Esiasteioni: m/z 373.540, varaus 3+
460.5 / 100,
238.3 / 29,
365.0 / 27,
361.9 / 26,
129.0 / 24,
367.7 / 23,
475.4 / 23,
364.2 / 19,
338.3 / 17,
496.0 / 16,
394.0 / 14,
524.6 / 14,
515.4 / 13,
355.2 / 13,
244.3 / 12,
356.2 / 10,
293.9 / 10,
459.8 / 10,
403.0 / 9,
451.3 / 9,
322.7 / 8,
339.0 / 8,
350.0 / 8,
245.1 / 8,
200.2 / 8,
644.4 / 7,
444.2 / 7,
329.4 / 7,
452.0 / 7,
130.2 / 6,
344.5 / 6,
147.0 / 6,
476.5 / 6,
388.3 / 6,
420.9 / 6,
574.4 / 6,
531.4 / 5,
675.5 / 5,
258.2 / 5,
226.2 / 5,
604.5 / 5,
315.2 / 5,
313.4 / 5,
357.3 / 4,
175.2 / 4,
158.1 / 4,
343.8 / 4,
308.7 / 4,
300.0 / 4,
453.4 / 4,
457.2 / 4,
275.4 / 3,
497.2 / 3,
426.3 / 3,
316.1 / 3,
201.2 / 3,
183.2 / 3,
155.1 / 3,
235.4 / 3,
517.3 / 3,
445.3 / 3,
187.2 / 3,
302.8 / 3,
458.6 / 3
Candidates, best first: {"GEKLSENTLK": "98%"}
PTMs: none; Elemental formula: C47H83N13O18; Share of listed intensity explained: 27%; Cleavages seen: 4 of 9; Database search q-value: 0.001; Residues whose order the peaks leave open: G1-K3, L4-S5, N7-L9
Annotated peaks:
147.0	y1
475.4	y4
238.3	y4^2
604.5	y5
403.0	y7^2
315.2	b3
515.4	b5
644.4	b6
322.7	b6^2
129.0	y1-H2O
293.9	y5-H2O^2
367.7	precursor-H2O^3
476.5	y4 iso1

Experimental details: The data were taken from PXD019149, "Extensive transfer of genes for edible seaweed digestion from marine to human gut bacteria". Biological source: Bacteroides thetaiotaomicron. Recorded for this sample: strain: 3731. Cleavage enzyme: trypsin. Instrument: LTQ Orbitrap Classic, CID. The fragment scans are low resolution (about ±0.5 m/z).